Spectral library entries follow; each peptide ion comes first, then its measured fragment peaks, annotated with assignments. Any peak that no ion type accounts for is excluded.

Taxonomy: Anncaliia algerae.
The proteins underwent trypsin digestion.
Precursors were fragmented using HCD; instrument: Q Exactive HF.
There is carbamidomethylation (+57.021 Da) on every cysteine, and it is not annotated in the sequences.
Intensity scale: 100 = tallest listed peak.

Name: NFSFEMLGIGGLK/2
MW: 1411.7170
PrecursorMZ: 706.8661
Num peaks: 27
120.0811 78 imm. F
129.1023 19 y1-H2O
130.0863 10 y1-NH3
147.1127 16 y1
207.1126 12 int FS-CO
217.0976 25 int FS-H2O
228.1348 26 int GIG
234.1241 100 a2
235.1062 7 int FS
245.0928 21 b2-NH3
260.1966 7 y2
262.1188 49 b2
277.1181 6 int FE
317.2170 11 y3
331.1401 28 b3-H2O
341.2181 12 int LGIG
349.1497 8 b3
364.1512 8 int SFE
374.2392 43 y4
487.3209 9 y5
544.3455 40 y6
657.4290 20 y7
788.4714 21 y8
899.4987 7 y9-H2O
917.5180 23 y9
1064.5833 19 y10
1151.6218 33 y11
Posterior probability: 0.99

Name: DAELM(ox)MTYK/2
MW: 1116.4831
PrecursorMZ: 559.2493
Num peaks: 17
102.0553 12 imm. E
129.1024 49 y1-H2O
130.0862 11 y1-NH3
136.0752 13 imm. Y
147.1128 30 y1
159.0763 100 a2
187.0714 57 b2
310.1762 21 y2
316.1124 18 b3
411.2270 13 y3
542.2630 16 y4
625.2974 13 y5-CH4SO
689.3008 17 y5
738.3802 17 y6-CH4SO
802.3876 13 y6
867.4233 11 y7-CH4SO
931.4256 10 y7
Posterior probability: 0.95